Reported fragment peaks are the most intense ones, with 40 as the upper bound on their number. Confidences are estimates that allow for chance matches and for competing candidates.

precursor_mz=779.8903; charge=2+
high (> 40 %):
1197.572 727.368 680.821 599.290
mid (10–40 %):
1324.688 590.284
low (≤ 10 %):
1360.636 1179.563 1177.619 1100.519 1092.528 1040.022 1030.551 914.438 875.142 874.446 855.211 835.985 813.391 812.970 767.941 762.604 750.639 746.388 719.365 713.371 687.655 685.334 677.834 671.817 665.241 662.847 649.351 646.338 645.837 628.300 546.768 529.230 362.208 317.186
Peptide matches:
1) VVYPWTQRFFES | very high
Modifications: none; Elemental formula: C76H103N17O19; Monoisotopic mass: 1557.7616 Da; Precursor neutral mass: 1557.766 Da; Stretches of unproven order: none
Assigned peaks:
y4: 529.230
y5: 685.334
y6: 813.391
y7: 914.438
y8: 1100.519
y9: 1197.572
y9(2+): 599.290
y10: 1360.636
y10(2+): 680.821
b3: 362.208
b6: 746.388
b7: 874.446
b8: 1030.551
b9: 1177.619
b10: 1324.688
b10(2+): 662.847
b11(2+): 727.368
y9-H2O: 1179.563
y9-H2O(2+): 590.284
y10-H2O(2+): 671.817

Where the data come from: organism=Homo sapiens. Sample details: material: CUSA fluid from 5-ALA negative periphery; clinical group: newly diagnosed glioblastoma; extract: <10 kDa filtrate, intact peptides (FASP); pooling: pooled across patients. The spectra come from peptides that were not subjected to protease digestion. Data acquired on LTQ Orbitrap Elite.